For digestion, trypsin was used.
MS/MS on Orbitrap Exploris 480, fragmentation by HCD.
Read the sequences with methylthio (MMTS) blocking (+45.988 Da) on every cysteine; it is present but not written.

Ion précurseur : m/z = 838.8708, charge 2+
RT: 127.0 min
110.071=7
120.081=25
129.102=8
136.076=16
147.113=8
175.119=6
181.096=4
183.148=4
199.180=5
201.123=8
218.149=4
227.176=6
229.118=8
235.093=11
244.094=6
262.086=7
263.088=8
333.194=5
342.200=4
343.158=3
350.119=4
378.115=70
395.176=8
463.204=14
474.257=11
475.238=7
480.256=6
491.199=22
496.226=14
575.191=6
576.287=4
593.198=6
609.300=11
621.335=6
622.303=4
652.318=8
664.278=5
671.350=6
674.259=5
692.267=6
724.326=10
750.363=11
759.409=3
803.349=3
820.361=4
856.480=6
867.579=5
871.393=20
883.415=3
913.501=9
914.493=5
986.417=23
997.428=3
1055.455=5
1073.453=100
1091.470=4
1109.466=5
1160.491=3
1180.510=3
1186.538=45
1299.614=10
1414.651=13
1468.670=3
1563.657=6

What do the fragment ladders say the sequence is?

The precursor is at m/z 838.8708, its charge is 2+, and its neutral mass is 1675.727 Da.

y ions: C-terminus first, starting mass water plus a proton (19.018):
y1 175.119: +156.101 = R
y? 480.256: +305.137 = a stretch of undetermined residues
y? 609.300: +129.044 = E
y? 724.326: +115.026 = D
y? 871.393: +147.067 = F
y? 986.417: +115.024 = D
y? 1073.453: +87.036 = S
y? 1186.538: +113.085 = L/I
y? 1299.614: +113.076 = L/I
y? 1414.651: +115.037 = D
y? 1563.657: +149.006 = C(+45.99)
Step from the last y ion to MH+: 113.08 = L/I

Reading from the N-terminal end, the b series starts at a proton (1.007):
b2 263.088: +262.081 = a gap (could be C(+45.99) + L/I, or D + F, or D + M(+15.99), or M + M, in either order)
b3 378.115: +115.027 = D
b4 491.199: +113.084 = L/I

Reading, N- to C-terminus: LCDLLSDFDE{305.137}R (unresolved stretches are given as masses). Each L may be isoleucine.

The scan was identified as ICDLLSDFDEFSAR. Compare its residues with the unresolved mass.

305.137 = FSA (calculated 305.138)
The whole peptide comes to 1675.722 Da, against 1675.727 measured.

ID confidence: 99%
Fragment matches: 175.119 y1+ | 480.256 y4+ | 609.300 y5+ | 724.326 y6+ | 871.393 y7+ | 986.417 y8+ | 1073.453 y9+ | 1186.538 y10+ | 1299.614 y11+ | 1414.651 y12+ | 1563.657 y13+ | 263.088 b2+ | 378.115 b3+ | 491.199 b4+ | 235.093 a2+ | 350.119 a3+ | 463.204 a4+ | 199.180 int LL-CO | 201.123 int LS | 227.176 int LL | 229.118 int DL | 342.200 int DLL | 120.081 imm F